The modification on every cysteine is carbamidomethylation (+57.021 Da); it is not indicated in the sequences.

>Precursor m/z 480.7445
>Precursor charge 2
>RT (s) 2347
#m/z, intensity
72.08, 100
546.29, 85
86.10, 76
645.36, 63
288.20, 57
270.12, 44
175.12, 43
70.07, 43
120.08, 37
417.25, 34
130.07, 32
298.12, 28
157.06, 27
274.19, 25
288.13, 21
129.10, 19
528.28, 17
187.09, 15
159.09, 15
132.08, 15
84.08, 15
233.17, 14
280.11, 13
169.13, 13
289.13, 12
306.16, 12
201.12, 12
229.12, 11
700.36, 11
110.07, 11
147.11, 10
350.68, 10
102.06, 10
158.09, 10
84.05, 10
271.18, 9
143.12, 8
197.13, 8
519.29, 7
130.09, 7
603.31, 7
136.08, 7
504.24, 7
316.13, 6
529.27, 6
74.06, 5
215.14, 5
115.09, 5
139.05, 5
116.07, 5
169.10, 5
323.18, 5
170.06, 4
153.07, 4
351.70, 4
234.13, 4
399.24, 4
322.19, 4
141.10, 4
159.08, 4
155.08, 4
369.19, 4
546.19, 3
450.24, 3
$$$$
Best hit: EWVEELR [98%]
Molecular formula: C43H65N11O14 | Precursor mass error: +3.3 ppm | Explained intensity: 55% | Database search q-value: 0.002 | From protein: Aspartyl/glutamyl-tRNA(Asn/Gln) amidotransferase subunit B (gatB, A0ABY6ICH0) | Residues: 310-316 | Species: Streptomyces peucetius | Order not fixed by the main ion series: E1-W2
Matched peaks:
72.08,imm V
84.05,imm E-H2O
86.10,imm L/I
102.06,a(1)
158.09,y(1)-NH3
159.09,imm W
175.12,y(1)
201.12,int(VE-CO)
229.12,int(VE)
271.18,y(2)-NH3
288.13,a(2)
288.20,y(2)
298.12,b(2)-H2O
316.13,b(2)
323.18,y(5) 2+
399.24,y(3)-H2O
417.25,y(3)
528.28,y(4)-H2O
546.29,y(4)
645.36,y(5)

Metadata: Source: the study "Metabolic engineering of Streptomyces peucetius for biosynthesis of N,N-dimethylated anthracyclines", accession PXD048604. Organism of origin: Streptomyces peucetius subsp. caesius. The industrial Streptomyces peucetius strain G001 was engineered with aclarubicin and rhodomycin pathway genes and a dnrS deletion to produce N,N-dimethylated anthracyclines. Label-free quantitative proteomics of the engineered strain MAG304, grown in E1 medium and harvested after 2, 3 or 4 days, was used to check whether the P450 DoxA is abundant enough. Digestion of the proteins employed trypsin. Acquired on Q Exactive HF with HCD.